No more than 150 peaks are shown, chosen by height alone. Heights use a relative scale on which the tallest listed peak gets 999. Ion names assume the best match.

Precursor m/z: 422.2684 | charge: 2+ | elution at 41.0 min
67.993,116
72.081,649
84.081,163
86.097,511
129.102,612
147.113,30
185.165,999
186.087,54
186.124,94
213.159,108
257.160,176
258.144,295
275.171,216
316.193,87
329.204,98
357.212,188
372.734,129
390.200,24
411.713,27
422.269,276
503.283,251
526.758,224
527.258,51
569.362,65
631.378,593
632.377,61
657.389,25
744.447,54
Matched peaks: 72.081 imm. V, 84.081 imm. K-NH3, 86.097 imm. L/I, 129.102 y1-H2O, 147.113 y1, 185.165 a2, 213.159 b2, 257.160 y2-H2O, 258.144 y2-NH3, 275.171 y2, 316.193 y5++, 357.212 KLD internal, 372.734 y6++, 390.200 y3, 422.269 prec++, 503.283 y4, 569.362 b5, 631.378 y5, 632.377 y5 13C
Candidate: VIKLDQK
Probability correct: 99%
Competing matches: none close
Mods: none
Elemental formula: C38H70N10O11
Error: -0.4 ppm
Cleavages seen: 6 of 6
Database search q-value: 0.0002
Organism: Pseudomonas putida
Residues the ladder does not order: none

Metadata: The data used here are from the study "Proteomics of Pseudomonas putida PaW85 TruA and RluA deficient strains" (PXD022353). The biological material was derived from Pseudomonas putida KT2440. Conditions of this sample: strain: PaW85 (KT2440 isogenic); material: whole cells; genotype: truA deletion; medium: M9 glucose + casamino acids; time: mid-log phase. Enzymatic digestion was performed using trypsin. Instrument = LTQ Orbitrap XL.